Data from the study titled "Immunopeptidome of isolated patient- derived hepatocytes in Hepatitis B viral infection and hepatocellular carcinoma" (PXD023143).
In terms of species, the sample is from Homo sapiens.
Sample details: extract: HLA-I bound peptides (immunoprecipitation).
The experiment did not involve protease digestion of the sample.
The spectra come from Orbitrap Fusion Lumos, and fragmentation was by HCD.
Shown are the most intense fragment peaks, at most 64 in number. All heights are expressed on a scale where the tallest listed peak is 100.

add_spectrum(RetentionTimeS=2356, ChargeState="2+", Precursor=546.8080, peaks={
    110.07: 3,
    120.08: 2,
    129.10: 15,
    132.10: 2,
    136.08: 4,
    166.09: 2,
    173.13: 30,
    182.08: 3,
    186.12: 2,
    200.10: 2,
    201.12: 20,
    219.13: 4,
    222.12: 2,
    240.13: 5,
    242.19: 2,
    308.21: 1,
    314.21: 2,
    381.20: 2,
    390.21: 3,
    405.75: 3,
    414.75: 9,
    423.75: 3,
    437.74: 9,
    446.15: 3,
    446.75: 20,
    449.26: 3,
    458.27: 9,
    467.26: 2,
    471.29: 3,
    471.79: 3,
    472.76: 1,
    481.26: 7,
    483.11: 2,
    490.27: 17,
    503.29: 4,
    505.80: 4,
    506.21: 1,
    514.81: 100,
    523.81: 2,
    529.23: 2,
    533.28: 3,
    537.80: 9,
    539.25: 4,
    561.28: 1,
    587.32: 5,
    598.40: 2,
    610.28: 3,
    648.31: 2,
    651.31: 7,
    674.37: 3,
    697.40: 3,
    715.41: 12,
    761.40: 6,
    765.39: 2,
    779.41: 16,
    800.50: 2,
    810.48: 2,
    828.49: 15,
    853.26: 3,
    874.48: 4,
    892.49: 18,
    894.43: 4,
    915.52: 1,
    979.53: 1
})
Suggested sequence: SLLKRM(ox)ESL
Est. probability: 99%
Modified residues: oxidation on M6
Theoretical neutral mass: 1091.6009 Da
Precursor mass error: +0.5 ppm
Matched intensity: 71%
Cleavages seen: 7 of 8
Source protein: Rho GTPase-activating protein 7 (DLC1, Q96QB1)
Order not fixed by the main ion series: M6-E7
Ion assignments:
132.10	y1
173.13	a2
201.12	b2
219.13	y2
314.21	b3
381.20	y6-H2O++
390.21	y6++
414.75	y7-CH4SO++
437.74	b7++
446.75	y7++
471.29	y8-CH4SO++
471.79	y8-CH4SO++ M+1
481.26	b8++
503.29	y8++
514.81	precursor-CH4SO++
537.80	precursor-H2O++
561.28	internal KRM(ox)E
587.32	y5-CH4SO
598.40	b5
651.31	y5
715.41	y6-CH4SO
761.40	y6-H2O
779.41	y6
810.48	b7-CH4SO
828.49	y7-CH4SO
874.48	b7
892.49	y7